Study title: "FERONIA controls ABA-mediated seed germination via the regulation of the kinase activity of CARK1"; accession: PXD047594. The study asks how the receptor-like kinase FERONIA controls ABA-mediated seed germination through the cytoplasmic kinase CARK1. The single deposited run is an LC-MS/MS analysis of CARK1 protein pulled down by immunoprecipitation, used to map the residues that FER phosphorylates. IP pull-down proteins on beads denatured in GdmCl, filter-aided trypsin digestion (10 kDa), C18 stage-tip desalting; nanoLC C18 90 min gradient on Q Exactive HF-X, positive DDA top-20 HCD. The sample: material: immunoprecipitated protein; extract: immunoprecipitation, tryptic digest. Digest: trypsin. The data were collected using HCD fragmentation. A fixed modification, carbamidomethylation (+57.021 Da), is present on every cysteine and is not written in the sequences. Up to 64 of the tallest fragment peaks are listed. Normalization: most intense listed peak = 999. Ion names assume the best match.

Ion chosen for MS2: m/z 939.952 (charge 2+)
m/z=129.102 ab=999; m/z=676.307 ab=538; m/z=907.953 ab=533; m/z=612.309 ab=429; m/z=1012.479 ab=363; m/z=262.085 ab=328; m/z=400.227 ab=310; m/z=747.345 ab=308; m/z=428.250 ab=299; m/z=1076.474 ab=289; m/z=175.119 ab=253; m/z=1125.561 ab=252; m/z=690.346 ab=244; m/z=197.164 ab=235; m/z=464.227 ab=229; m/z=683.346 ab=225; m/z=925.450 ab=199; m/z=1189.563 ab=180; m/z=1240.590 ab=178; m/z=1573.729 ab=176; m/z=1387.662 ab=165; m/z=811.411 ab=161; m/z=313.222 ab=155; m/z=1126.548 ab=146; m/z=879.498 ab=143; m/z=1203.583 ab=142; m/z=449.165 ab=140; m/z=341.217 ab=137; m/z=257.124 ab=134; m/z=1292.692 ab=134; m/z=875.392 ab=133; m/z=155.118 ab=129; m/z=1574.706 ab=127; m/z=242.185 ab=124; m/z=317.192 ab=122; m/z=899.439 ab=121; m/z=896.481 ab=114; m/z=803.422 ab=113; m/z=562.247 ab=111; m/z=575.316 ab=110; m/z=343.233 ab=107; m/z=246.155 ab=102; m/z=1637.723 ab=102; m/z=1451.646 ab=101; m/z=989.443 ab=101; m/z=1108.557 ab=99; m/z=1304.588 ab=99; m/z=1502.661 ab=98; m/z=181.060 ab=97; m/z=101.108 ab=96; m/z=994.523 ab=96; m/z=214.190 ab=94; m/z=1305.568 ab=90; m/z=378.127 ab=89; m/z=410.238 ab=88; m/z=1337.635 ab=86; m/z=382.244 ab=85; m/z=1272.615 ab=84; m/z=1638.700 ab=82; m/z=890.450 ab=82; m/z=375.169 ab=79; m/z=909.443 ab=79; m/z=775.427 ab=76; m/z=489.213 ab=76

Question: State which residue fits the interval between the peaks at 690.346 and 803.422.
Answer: Spacing 113.076 -> leucine or isoleucine (L/I), residue mass 113.084.

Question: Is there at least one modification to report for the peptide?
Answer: Yes, it bears oxidation on M14.

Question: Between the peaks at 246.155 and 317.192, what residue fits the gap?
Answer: The residue mass of alanine (A) is 71.037, which matches the gap of 71.037.

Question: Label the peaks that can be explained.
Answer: y1 at 175.119; y2 at 246.155; y3 at 317.192; y4 at 464.227; y6 at 676.307; y7 at 747.345; y8 at 875.392; y9 at 989.443; y10 at 1076.474; y11 at 1189.563; y12 at 1304.588; y13 at 1451.646; y15 at 1637.723; b2 at 242.185; b3 at 313.222; b4 at 428.250; b5 at 575.316; b6 at 690.346; b7 at 803.422; b8 at 890.450; b11 at 1203.583; y4-CH4SO at 400.227; y6-CH4SO at 612.309; y7-CH4SO at 683.346; y9-CH4SO at 925.450; y10-CH4SO at 1012.479; y11-CH4SO at 1125.561; y12-CH4SO at 1240.590; y13-CH4SO at 1387.662; y15-CH4SO at 1573.729; b4-H2O at 410.238; a1 at 101.108; a2 at 214.190; a7 at 775.427; p-CH4SO^2 at 907.953; int DFD at 378.127; int ADFD at 449.165

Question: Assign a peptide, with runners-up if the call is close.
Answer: KIADFDLSNQAPDM(ox)AAR (99%)

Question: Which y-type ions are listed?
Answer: y1, y2, y3, y4, y6, y7, y8, y9, y10, y11, y12, y13 and y15.

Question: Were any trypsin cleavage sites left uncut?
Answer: The enzyme failed to cut after K1, giving a count of 1.

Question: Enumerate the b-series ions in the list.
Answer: b2, b3, b4, b5, b6, b7, b8 and b11.